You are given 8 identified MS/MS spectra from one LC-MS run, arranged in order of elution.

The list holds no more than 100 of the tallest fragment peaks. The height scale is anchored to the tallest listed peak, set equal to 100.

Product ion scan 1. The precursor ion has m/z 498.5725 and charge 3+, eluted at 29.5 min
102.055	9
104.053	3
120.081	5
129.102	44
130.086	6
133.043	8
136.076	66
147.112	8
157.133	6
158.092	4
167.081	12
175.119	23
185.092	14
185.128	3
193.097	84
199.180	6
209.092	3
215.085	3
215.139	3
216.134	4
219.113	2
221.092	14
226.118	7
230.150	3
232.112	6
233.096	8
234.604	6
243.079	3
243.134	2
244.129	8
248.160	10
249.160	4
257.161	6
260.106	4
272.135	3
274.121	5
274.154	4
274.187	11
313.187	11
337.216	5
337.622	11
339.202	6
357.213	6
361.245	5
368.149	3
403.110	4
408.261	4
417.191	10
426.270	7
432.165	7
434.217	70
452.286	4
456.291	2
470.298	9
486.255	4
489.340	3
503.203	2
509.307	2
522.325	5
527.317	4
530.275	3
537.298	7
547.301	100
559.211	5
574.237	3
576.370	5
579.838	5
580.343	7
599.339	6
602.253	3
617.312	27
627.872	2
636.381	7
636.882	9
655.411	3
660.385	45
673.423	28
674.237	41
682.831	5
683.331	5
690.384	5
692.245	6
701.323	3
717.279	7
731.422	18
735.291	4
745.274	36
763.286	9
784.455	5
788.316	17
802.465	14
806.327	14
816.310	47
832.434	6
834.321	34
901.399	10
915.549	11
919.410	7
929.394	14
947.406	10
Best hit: EMC(cam)RDAALLC(cam)VR
Conf.: 0.99
Assignments:
ion	m/z
a1+	102.055
imm. M	104.053
imm. C(cam)	133.043
internal AL-CO	157.133
y1-NH3+	158.092
y1+	175.119
internal AL	185.128
internal C(cam)V-CO	232.112
a2+	233.096
b2-H2O+	243.079
y2-NH3+	257.161
internal C(cam)V	260.106
internal RD	272.135
internal LC(cam)	274.121
y4++	274.154
y2+	274.187
b5-H2O++	337.622
b3-H2O+	403.110
y3-NH3+	417.191
internal C(cam)RD	432.165
y3+	434.217
internal C(cam)RDA	503.203
y4-NH3+	530.275
y9++	537.298
y4+	547.301
b4-H2O+	559.211
b10-NH3++	602.253
y10++	617.312
y5+	660.385
b5-H2O+	674.237
y11++	682.831
y11++ M+1	683.331
b5+	692.245
y6+	731.422
a6+	735.291
b6-H2O+	745.274
b6+	763.286
y7+	802.465
a7+	806.327
b7-H2O+	816.310
b7+	834.321
a8+	919.410
b8-H2O+	929.394
b8+	947.406
Another precursor seems to contribute: GYLDKLEPSKITK, charge 3, m/z 497.95; its peaks: y1+ 147.112, b2+ 221.092, y2+ 248.160, y3+ 361.245, y4+ 489.340, y5+ 576.370, y6+ 673.423, b6+ 690.384, y8+ 915.549

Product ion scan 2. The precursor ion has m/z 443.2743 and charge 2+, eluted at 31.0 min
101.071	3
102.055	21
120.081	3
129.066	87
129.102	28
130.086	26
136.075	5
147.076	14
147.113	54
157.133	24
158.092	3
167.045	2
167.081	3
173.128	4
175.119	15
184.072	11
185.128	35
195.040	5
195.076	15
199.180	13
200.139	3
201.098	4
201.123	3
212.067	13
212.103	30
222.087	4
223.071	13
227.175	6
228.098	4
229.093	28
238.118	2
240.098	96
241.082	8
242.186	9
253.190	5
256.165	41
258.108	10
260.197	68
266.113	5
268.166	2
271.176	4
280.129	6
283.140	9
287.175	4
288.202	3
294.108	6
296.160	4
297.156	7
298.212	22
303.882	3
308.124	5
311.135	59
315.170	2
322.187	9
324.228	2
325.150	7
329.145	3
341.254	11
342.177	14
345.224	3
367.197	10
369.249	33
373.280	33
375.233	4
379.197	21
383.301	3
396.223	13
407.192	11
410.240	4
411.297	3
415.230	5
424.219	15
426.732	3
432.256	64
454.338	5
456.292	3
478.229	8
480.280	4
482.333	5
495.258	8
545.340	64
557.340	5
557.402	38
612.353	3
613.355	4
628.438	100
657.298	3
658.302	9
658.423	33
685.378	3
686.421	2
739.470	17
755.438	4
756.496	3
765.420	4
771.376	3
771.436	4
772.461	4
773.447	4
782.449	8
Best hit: EQAIALLK
Conf.: 0.99
Assignments:
ion	m/z
imm. Q	101.071
a1+	102.055
y1-H2O+	129.102
y1-NH3+	130.086
y1+	147.113
b2-H2O+	240.098
b2-NH3+	241.082
y2-H2O+	242.186
internal AIA	256.165
b2+	258.108
y2+	260.197
internal IAL	298.212
b3-H2O+	311.135
b3+	329.145
internal AIAL	369.249
y3+	373.280
internal IALL	411.297
b4-H2O+	424.219
b5-H2O+	495.258
y5+	557.402
y6+	628.438
y7-NH3+	739.470
y7+	756.496

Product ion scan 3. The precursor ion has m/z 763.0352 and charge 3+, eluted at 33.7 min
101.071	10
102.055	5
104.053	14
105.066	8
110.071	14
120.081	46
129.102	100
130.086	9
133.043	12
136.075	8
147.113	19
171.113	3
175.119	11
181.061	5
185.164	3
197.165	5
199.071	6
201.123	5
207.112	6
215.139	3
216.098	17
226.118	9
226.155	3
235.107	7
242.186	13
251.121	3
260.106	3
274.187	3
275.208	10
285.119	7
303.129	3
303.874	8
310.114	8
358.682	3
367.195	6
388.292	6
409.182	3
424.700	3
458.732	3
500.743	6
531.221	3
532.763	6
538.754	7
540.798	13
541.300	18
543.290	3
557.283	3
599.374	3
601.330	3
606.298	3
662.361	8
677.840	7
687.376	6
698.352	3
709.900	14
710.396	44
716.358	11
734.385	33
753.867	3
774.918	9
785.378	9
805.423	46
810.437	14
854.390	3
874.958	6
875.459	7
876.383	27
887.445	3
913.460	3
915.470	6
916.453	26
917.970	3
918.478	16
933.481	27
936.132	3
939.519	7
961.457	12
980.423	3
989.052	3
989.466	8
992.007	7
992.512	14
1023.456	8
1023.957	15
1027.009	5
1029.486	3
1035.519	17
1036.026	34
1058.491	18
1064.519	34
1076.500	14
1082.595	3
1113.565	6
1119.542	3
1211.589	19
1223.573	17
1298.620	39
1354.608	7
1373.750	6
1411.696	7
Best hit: KISSANDC(cam)ISFMQAGC(cam)ELKK
Conf.: 0.99
Assignments:
ion	m/z
imm. Q	101.071
imm. E	102.055
imm. M	104.053
imm. F	120.081
y1-H2O+	129.102
y1-NH3+	130.086
imm. C(cam)	133.043
y1+	147.113
internal IS	201.123
internal SF-CO	207.112
internal SF	235.107
b2+	242.186
internal MQ	260.106
y2+	275.208
b7++	358.682
y3+	388.292
y8-NH3++	458.732
y9++	532.763
b10++	538.754
b6+	601.330
y10++	606.298
b7-H2O+	698.352
b7+	716.358
y6+	734.385
y7+	805.423
b8+	876.383
y8-H2O+	915.470
y8-NH3+	916.453
y8+	933.481
b9+	989.466
y18++	1023.456
y18++ M+1	1023.957
b10-H2O+	1058.491
y9+	1064.519
b10+	1076.500
y10+	1211.589
b11+	1223.573
y11+	1298.620
b12+	1354.608
y12+	1411.696

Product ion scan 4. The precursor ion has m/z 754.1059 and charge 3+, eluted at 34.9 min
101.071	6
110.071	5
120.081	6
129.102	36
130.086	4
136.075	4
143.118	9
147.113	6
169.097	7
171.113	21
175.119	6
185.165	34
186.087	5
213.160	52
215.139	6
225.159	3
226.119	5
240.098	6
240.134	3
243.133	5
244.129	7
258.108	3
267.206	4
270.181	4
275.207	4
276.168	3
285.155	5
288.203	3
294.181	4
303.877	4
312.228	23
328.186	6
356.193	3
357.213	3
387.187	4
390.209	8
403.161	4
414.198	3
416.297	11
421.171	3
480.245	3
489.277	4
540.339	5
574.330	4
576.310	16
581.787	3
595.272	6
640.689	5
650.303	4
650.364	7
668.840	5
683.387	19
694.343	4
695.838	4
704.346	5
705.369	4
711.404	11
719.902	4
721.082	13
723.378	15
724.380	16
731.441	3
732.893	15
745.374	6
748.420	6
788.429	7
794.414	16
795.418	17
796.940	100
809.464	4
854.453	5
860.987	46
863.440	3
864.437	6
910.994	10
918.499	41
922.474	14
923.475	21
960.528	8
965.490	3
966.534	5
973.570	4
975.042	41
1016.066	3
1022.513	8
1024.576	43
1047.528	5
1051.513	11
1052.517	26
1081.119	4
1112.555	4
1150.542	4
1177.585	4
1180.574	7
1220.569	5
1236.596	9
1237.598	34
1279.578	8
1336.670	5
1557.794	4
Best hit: VLVLDKPGPPRDLEVSEIRK
Conf.: 0.99
Assignments:
ion	m/z
y1-H2O+	129.102
y1-NH3+	130.086
y1+	147.113
a2+	185.165
b2+	213.160
internal LE-CO	215.139
internal LE	243.133
internal DK	244.129
b3+	312.228
internal VLD	328.186
internal LDK	357.213
y3+	416.297
b5+	540.339
y17+++	650.364
y18+++	683.387
y12++	719.902
y19+++	721.082
y6+	731.441
y13++	748.420
y14-NH3++	788.429
y14++	796.940
y15++	860.987
y16++	918.499
y17-NH3++	966.534
y8+	973.570
y17++	975.042
y18-NH3++	1016.066
y18++	1024.576
y19++	1081.119

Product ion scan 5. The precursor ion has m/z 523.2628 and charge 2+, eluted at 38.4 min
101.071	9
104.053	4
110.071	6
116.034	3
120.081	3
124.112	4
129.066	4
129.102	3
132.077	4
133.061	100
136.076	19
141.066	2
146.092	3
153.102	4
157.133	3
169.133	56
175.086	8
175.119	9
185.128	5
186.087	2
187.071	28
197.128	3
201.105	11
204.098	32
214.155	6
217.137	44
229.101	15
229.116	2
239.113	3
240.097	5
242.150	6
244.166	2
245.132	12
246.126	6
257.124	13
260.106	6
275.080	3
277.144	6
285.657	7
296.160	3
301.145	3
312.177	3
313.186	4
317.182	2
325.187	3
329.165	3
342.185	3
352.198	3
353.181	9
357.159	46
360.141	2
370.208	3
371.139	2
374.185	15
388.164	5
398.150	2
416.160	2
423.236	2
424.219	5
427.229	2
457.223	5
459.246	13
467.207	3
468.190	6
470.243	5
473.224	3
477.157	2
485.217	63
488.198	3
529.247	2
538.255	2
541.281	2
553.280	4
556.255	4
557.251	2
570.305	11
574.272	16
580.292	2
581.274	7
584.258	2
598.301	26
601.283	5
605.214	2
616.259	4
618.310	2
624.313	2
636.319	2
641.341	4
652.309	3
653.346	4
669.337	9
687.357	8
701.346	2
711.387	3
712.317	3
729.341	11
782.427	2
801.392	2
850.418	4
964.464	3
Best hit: LMPMQQIAN
Conf.: 0.99
Assignments:
ion	m/z
imm. Q	101.071
imm. M	104.053
y1-NH3+	116.034
y1+	133.061
y2-H2O+	186.087
y2-NH3+	187.071
y2+	204.098
a2+	217.137
b2+	245.132
internal QIA	313.186
y3+	317.182
b3+	342.185
internal PMQ	357.159
internal MPM	360.141
internal QQI	370.208
internal MQQ	388.164
y4-H2O+	427.229
b4+	473.224
internal PMQQ	485.217
internal MPMQ	488.198
b5-NH3+	584.258
internal PMQQI	598.301
b5+	601.283
internal PMQQIA	669.337
a6+	701.346
b6-NH3+	712.317
b6+	729.341
y7+	801.392

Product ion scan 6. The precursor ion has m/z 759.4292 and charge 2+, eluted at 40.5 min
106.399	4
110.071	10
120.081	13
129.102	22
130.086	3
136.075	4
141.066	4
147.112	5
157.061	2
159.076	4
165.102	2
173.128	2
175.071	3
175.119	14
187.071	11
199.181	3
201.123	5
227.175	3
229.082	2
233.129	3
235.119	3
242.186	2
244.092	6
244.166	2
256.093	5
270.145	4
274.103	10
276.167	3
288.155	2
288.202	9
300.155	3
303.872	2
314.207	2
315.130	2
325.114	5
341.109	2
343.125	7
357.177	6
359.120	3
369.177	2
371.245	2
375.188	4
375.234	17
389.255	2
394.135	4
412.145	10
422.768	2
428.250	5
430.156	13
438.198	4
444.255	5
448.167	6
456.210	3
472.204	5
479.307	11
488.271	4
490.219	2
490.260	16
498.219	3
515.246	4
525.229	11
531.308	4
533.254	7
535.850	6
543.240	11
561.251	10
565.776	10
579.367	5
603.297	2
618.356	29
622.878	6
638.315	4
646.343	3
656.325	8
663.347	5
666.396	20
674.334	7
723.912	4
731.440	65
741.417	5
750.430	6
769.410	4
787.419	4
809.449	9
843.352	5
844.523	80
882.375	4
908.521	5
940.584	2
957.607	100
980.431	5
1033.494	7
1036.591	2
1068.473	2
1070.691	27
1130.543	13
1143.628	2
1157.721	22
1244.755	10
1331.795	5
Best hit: ADSSSILIIKDVTR
Conf.: 0.99
Assignments:
ion	m/z
internal SS-H2O	157.061
a2+	159.076
internal SI-CO	173.128
internal SS	175.071
y1+	175.119
b2+	187.071
internal IL-CO	199.181
internal SI	201.123
internal IL	227.175
internal IK	242.186
b3-H2O+	256.093
internal SSI-H2O	270.145
b3+	274.103
y2+	276.167
internal SSI	288.155
internal SIL	314.207
b4-H2O+	343.125
internal SSSI	375.188
y3+	375.234
y7++	422.768
b5-H2O+	430.156
b5+	448.167
y8++	479.307
y4+	490.260
a6+	533.254
y9++	535.850
b6-H2O+	543.240
b6+	561.251
y10++	579.367
y5+	618.356
y11++	622.878
a7+	646.343
b7-H2O+	656.325
y12++	666.396
b7+	674.334
y13++	723.912
y6+	731.440
parent-H2O++	750.430
b8-H2O+	769.410
b8+	787.419
y7+	844.523
y8-NH3+	940.584
y8+	957.607
y9+	1070.691
b11+	1143.628
y10+	1157.721
y11+	1244.755
y12+	1331.795

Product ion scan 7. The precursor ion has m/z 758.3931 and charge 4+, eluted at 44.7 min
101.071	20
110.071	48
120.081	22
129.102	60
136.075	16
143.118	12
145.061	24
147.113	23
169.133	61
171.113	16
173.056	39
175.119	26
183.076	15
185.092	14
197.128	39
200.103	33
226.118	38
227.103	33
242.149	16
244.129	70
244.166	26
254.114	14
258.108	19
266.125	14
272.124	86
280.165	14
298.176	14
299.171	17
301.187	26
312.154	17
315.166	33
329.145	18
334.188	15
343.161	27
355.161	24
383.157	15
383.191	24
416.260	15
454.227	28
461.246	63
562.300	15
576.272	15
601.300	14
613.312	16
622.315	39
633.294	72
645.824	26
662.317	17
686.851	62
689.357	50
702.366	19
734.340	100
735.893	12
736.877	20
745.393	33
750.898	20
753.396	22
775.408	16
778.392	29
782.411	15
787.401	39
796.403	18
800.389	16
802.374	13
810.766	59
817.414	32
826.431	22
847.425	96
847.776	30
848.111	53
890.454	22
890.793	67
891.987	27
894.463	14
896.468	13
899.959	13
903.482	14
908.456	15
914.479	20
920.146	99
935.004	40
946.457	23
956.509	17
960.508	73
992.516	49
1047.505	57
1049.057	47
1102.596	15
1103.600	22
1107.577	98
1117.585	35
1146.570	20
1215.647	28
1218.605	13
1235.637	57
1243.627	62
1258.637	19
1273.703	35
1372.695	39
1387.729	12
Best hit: SPVQEDRPGPGLGLSTPVPVTEQGTDQIR
Conf.: 0.90
Assignments:
ion	m/z
imm. Q	101.071
y1+	175.119
b2+	185.092
internal TPV-H2O	280.165
internal TPV	298.176
y3+	416.260
internal PVQE	454.227
y11-H2O++	613.312
y11++	622.315
b13++	645.824
y6+	689.357
b14++	702.366
b15-H2O++	736.877
b16-H2O++	787.401
b16++	796.403
y7-NH3+	800.389
y7+	817.414
b18++	894.463
y8+	946.457
y9+	1047.505
b22++	1107.577
y10+	1146.570
y11+	1243.627

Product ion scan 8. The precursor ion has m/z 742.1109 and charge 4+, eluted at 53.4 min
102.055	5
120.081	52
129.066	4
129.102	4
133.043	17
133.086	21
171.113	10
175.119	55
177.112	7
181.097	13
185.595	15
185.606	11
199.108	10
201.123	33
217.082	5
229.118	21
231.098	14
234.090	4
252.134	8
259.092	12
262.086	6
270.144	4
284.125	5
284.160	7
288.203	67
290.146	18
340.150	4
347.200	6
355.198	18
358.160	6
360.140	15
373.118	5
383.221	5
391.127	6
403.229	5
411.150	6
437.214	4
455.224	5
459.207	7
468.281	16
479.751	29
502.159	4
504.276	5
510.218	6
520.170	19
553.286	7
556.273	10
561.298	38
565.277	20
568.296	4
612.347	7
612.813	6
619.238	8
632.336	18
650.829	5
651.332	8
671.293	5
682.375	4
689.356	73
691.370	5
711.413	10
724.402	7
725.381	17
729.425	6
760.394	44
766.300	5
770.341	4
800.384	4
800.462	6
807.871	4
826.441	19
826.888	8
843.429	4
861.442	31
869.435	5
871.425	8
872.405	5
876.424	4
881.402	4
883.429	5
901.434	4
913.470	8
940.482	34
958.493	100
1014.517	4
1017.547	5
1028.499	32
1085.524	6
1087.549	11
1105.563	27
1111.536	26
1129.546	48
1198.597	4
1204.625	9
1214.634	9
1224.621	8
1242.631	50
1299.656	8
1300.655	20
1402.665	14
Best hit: DLLNRVDSDTLC(cam)TEEVFPTAGAGTDLR
Conf.: 0.99
Assignments:
ion	m/z
imm. E	102.055
imm. F	120.081
internal AG	129.066
imm. C(cam)	133.043
internal PT-CO	171.113
y1+	175.119
internal PT-H2O	181.097
internal PT	199.108
a2+	201.123
internal DT	217.082
b2+	229.118
internal TE	231.098
internal C(cam)T-CO	234.090
internal PTA-H2O	252.134
internal EE	259.092
internal C(cam)T	262.086
internal PTA	270.144
y2+	288.203
internal EEV-H2O	340.150
internal EEV	358.160
internal TEE	360.140
internal C(cam)TE-H2O	373.118
internal C(cam)TE	391.127
y3+	403.229
internal PTAGAG	455.224
internal TEEV	459.207
y10++	479.751
y4+	504.276
internal C(cam)TEE	520.170
y11++	553.286
b10-H2O++	556.273
y5+	561.298
b10++	565.277
b5+	612.347
b11-H2O++	612.813
y6+	632.336
y7+	689.356
b6+	711.413
y8+	760.394
b14-H2O++	807.871
b7+	826.441
y9-H2O+	843.429
y9+	861.442
b15++	881.402
b8+	913.470
y10-H2O+	940.482
y10+	958.493
b9+	1028.499
y11-H2O+	1087.549
y11+	1105.563
b10-H2O+	1111.536
b10+	1129.546
y12+	1204.625
a11+	1214.634
b11-H2O+	1224.621
b11+	1242.631
b12+	1402.665

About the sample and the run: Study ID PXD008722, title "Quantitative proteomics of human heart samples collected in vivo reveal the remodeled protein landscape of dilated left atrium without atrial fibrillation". Sample origin: Homo sapiens. Recorded for this sample: material: right atrium biopsy; clinical group: mitral valve regurgitation; fraction: 9. The digestion used trypsin. MS instrument: Q Exactive | fragmentation: HCD.